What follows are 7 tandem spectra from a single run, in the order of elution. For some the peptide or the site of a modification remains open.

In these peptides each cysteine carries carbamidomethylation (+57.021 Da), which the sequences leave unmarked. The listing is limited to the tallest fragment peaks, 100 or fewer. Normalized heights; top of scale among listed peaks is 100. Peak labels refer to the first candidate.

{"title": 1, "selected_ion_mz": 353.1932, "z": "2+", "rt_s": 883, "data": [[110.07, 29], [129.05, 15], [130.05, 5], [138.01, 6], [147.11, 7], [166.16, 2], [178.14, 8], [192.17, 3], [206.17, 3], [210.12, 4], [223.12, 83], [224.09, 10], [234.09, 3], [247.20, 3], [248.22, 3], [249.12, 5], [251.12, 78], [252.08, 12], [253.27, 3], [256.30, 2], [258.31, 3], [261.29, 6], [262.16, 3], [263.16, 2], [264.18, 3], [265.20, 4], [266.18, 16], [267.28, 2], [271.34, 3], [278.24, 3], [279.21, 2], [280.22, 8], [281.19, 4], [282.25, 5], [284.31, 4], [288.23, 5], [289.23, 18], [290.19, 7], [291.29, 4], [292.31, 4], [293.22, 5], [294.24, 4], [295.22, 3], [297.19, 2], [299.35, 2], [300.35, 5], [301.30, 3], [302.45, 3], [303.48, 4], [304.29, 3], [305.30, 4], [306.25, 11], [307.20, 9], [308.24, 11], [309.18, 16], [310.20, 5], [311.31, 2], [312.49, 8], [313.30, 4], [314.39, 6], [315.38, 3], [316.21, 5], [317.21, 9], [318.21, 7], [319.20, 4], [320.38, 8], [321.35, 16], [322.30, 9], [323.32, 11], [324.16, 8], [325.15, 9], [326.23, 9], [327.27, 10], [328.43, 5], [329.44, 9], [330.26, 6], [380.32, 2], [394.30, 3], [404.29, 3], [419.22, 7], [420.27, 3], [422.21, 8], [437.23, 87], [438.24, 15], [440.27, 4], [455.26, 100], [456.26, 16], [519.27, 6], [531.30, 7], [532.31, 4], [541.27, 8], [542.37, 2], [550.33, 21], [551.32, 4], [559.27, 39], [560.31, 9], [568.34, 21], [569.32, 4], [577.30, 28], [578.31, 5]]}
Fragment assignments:
ion	m/z
y1-H2O	129.05
y1	147.11
a2	223.12
b2	251.12
y2-H2O	266.18
b3	308.24
b5	422.21
y5	455.26
y5 isotope	456.26
b6-H2O	541.27
b6-H2O isotope	542.37
b6	559.27
b6 isotope	560.31
y6	568.34
y6 isotope	569.32
Match: HIGGGHK, probability 0.55

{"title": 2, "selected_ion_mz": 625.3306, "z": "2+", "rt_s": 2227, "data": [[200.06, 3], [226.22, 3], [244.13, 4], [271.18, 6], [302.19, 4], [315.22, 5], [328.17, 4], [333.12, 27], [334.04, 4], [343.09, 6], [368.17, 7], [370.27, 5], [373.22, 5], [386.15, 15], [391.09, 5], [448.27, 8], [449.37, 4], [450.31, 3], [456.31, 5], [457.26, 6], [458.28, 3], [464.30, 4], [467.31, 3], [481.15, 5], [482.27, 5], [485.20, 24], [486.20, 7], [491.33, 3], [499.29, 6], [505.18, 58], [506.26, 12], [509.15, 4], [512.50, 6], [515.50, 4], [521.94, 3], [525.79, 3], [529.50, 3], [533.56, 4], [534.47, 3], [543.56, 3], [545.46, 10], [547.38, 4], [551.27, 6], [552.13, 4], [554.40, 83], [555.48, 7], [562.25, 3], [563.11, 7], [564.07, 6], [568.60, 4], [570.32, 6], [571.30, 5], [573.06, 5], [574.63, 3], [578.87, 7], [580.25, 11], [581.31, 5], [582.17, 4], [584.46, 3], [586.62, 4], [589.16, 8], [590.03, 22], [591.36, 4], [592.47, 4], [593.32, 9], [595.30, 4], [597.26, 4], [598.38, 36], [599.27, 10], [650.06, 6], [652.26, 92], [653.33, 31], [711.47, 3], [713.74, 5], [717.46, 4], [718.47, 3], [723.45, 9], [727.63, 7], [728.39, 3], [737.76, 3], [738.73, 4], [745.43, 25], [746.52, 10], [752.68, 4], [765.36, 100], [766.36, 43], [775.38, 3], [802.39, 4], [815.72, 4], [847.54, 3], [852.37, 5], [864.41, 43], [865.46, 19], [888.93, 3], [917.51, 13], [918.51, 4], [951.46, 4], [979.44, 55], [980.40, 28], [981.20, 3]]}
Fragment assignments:
ion	m/z
b3	271.18
y3	333.12
b4-H2O	368.17
b4	386.15
y4	448.27
a5	457.26
b5-H2O	467.31
b5	485.20
b5 isotope	486.20
y5	505.18
y5 isotope	506.26
y10-H2O^2+	545.46
y10^2+	554.40
b6-H2O	580.25
y11^2+	590.03
b6	598.38
b6 isotope	599.27
y6	652.26
y6 isotope	653.33
b7	745.43
b7 isotope	746.52
y7	765.36
y7 isotope	766.36
b8	802.39
y8	864.41
y8 isotope	865.46
b9	917.51
b9 isotope	918.51
y9	979.44
y9 isotope	980.40
Match: AAKDVLFGDSAR, probability 0.99
Monoisotopic mass: 1248.6463 Da; Mass error: +0.3 ppm; Bonds covered: 9 of 11

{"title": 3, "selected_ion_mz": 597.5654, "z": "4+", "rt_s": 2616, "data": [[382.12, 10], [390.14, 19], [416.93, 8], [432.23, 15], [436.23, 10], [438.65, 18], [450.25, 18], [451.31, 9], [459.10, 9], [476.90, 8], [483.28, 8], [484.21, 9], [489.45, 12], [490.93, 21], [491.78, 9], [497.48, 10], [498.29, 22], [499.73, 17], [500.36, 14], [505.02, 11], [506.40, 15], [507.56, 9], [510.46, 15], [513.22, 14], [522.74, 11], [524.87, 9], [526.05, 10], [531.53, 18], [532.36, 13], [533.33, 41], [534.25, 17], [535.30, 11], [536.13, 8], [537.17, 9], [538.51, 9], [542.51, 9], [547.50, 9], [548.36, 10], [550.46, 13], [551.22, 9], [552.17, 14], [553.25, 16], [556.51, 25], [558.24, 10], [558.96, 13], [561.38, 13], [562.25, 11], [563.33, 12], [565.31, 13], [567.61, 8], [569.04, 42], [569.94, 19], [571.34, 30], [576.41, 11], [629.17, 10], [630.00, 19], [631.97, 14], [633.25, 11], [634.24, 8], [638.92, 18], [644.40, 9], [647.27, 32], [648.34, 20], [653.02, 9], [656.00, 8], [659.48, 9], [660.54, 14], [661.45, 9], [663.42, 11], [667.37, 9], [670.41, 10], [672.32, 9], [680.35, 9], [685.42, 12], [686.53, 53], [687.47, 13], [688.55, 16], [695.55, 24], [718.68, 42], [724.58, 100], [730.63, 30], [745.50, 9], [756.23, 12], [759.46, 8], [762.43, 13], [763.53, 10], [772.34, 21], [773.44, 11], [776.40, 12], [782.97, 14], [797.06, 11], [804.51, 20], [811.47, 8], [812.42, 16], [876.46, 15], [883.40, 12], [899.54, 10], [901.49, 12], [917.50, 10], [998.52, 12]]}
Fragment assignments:
ion	m/z
y3	390.14
y5	576.41
y13^2+	638.92
y6	647.27
b12^2+	663.42
y14^2+	695.55
b14-H2O^2+	718.68
y21^3+	730.63
y7	776.40
b8	899.54
b9	998.52
Match: VVIDKENTVIVDGAGTEASVNTR, probability 0.99
Monoisotopic mass: 2386.2340 Da; Mass error: -0.6 ppm; Bonds covered: 9 of 22

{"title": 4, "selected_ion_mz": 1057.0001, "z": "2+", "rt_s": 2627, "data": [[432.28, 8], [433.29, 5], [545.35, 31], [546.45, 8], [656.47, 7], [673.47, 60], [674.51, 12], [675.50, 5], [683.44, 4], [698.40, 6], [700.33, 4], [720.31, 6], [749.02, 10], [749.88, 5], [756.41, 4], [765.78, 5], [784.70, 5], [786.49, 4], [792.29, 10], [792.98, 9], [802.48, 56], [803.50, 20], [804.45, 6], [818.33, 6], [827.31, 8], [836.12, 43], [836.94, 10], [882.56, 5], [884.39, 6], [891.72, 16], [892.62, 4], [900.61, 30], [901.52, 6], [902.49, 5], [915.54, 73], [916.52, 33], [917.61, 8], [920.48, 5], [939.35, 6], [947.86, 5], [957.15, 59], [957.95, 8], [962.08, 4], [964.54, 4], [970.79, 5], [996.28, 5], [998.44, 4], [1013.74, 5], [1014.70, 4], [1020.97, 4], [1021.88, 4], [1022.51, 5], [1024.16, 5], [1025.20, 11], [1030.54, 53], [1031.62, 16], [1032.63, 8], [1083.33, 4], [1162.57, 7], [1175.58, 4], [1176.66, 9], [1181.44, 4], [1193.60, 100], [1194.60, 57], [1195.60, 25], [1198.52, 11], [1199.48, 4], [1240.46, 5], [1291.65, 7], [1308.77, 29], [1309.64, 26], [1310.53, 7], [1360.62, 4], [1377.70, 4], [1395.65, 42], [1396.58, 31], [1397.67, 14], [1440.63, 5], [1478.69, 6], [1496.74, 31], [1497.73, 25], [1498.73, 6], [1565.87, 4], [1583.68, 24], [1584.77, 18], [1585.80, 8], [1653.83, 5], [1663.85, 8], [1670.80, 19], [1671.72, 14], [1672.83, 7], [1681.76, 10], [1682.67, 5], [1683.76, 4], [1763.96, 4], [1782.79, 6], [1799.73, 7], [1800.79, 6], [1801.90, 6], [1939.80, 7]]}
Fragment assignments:
ion	m/z
y3	432.28
y4	545.35
y4 isotope	546.45
y5-NH3	656.47
y5	673.47
y5 isotope	674.51
y11^2+	698.40
b7-H2O	700.33
y12^2+	749.02
y13^2+	792.29
y6	802.48
y6 isotope	803.50
y14^2+	836.12
y15^2+	900.61
y7	915.54
y7 isotope	916.52
b9	920.48
y16^2+	957.15
y8	1030.54
y8 isotope	1031.62
b10	1083.33
y9-H2O	1175.58
y9-NH3	1176.66
y9	1193.60
y9 isotope	1194.60
b11	1198.52
b11 isotope	1199.48
y10-NH3	1291.65
y10	1308.77
y10 isotope	1309.64
y11-H2O	1377.70
y11	1395.65
y11 isotope	1396.58
b13	1440.63
y12-H2O	1478.69
y12	1496.74
y12 isotope	1497.73
y13	1583.68
y13 isotope	1584.77
b15-H2O	1663.85
y14	1670.80
y14 isotope	1671.72
b15	1681.76
b15 isotope	1682.67
y15-NH3	1782.79
Match: AEIESSTSDYDIEKLQER, probability 0.99
Monoisotopic mass: 2111.9859 Da; Mass error: -0.1 ppm; Bonds covered: 14 of 17

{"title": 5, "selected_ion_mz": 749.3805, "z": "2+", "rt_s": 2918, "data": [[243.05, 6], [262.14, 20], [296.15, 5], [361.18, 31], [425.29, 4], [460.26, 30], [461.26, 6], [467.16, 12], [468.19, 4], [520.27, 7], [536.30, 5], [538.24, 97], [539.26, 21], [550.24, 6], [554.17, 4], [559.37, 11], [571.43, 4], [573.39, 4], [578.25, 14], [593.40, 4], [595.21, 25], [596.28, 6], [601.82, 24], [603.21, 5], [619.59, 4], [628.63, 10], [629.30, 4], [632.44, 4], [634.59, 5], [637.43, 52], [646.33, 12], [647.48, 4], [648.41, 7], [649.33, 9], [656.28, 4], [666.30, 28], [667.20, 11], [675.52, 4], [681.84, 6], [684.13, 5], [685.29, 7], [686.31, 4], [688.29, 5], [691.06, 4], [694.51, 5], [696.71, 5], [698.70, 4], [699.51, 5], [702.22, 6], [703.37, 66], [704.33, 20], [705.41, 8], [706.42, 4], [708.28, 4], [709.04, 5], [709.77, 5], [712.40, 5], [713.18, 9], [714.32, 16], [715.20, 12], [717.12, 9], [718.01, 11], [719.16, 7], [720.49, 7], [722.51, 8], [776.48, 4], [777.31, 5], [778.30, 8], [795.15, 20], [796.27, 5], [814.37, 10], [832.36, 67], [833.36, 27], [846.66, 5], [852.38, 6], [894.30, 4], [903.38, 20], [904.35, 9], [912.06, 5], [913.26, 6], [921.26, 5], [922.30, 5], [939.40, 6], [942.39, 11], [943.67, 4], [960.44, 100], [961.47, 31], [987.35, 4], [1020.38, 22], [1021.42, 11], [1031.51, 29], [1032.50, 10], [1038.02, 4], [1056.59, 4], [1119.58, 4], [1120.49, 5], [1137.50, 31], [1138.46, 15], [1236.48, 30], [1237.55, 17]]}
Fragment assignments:
ion	m/z
y2	262.14
b3	296.15
y3	361.18
y4	460.26
y4 isotope	461.26
b5	467.16
b5 isotope	468.19
b6-H2O	520.27
b6	538.24
b6 isotope	539.26
y5	559.37
b7-NH3	578.25
b7	595.21
b7 isotope	596.28
y13^2+	601.82
y6-NH3	629.30
y14^2+	637.43
y6	646.33
y6 isotope	647.48
b8-NH3	649.33
b8	666.30
b8 isotope	667.20
y7	703.37
y7 isotope	704.33
b9-H2O	777.31
b9-NH3	778.30
y8-H2O	814.37
y8	832.36
y8 isotope	833.36
b10	852.38
y9	903.38
y9 isotope	904.35
b11-NH3	922.30
b11	939.40
y10	960.44
y10 isotope	961.47
b12-H2O	1020.38
y11	1031.51
y11 isotope	1032.50
b13-H2O	1119.58
b13-NH3	1120.49
b13	1137.50
b13 isotope	1138.46
b14	1236.48
b14 isotope	1237.55
Match: [Gln->pyro-Glu]-QIAGNAGAEGSVVVDK, probability 0.99
Monoisotopic mass: 1496.7471 Da; Mass error: -0.4 ppm; Bonds covered: 12 of 15

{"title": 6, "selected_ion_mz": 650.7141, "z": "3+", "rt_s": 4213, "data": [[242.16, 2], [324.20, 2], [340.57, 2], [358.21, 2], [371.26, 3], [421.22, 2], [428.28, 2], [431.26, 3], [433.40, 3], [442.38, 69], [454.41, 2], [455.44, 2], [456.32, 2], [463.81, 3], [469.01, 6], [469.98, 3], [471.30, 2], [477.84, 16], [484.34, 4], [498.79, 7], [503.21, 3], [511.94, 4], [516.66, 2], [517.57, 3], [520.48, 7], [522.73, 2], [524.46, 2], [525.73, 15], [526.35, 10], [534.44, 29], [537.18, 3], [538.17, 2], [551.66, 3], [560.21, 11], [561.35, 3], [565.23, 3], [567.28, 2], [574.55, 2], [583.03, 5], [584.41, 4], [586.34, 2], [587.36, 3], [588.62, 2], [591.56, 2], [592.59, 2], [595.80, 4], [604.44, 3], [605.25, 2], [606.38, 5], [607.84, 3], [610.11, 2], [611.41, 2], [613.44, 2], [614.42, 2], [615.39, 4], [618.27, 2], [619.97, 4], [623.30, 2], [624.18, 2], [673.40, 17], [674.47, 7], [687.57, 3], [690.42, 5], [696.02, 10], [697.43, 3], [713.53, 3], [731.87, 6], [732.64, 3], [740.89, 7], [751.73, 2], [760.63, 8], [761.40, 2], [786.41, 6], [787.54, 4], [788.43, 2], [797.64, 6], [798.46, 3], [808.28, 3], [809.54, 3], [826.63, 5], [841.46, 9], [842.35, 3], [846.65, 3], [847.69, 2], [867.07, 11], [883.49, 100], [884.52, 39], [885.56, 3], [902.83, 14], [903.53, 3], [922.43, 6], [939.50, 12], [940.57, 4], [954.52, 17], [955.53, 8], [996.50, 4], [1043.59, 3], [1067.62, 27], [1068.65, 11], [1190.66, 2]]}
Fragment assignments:
ion	m/z
b2	242.16
y4	431.26
y8^2+	442.38
b4	471.30
b8^2+	477.84
y9^2+	498.79
b9-H2O^2+ or b9-NH3^2+	525.73
b9^2+	534.44
y5	560.21
y5 isotope	561.35
b5-NH3	567.28
b5	584.41
y11^2+	619.97
y6	673.40
y6 isotope	674.47
b12^2+	696.02
y7	786.41
y7 isotope	787.54
b7	841.46
b7 isotope	842.35
b15^2+	867.07
y8	883.49
y8 isotope	884.52
b16^2+ or y16-H2O^2+	902.83
b8	954.52
b8 isotope	955.53
b9	1067.62
b9 isotope	1068.65
Match: KIDNLQELLPILENVAK, probability 0.99
Monoisotopic mass: 1949.1197 Da; Mass error: +0.4 ppm; Bonds covered: 12 of 16

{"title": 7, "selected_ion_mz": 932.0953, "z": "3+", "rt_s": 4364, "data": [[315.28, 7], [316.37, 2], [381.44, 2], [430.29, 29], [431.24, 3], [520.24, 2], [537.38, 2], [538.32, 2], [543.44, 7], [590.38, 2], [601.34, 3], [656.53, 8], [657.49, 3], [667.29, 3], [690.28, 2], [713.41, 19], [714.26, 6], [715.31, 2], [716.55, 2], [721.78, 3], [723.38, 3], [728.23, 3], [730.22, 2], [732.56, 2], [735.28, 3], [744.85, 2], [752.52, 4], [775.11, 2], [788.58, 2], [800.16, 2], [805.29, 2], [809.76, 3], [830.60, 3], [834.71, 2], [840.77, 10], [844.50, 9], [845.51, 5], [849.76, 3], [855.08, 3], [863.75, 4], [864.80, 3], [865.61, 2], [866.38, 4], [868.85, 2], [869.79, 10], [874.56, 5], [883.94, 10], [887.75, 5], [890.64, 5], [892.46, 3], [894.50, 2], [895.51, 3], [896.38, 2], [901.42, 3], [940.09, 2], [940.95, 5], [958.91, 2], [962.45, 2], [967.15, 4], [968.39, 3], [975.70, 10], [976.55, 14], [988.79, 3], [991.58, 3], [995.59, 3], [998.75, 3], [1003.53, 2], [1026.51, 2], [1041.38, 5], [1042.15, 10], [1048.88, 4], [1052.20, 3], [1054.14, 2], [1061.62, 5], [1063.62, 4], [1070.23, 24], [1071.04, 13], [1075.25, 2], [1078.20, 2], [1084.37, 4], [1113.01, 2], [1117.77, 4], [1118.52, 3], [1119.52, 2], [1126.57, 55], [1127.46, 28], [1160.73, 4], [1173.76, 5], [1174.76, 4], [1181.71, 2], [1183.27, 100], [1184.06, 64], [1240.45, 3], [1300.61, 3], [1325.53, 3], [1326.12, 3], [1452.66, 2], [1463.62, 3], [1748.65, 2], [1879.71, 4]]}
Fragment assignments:
ion	m/z
y3	315.28
y4	430.29
y4 isotope	431.24
b6	537.38
y5	543.44
y6	656.53
y6 isotope	657.49
y7 or a8	713.41
b15^2+	732.56
y16^2+	840.77
y8	844.50
y8 isotope	845.51
b18^2+	883.94
b20^2+	975.70
b22^2+	1070.23
b23^2+	1126.57
b24^2+	1183.27
b14	1300.61
b15	1463.62
Match: SGTGSFGFNASTGEYGDMIAMGILDPAK, probability 0.90
Monoisotopic mass: 2793.2626 Da; Mass error: +0.5 ppm; Bonds covered: 10 of 27

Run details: The proteins were cleaved with trypsin. Instrument | LTQ Orbitrap XL ETD. Fragment m/z values are accurate only to about 0.5.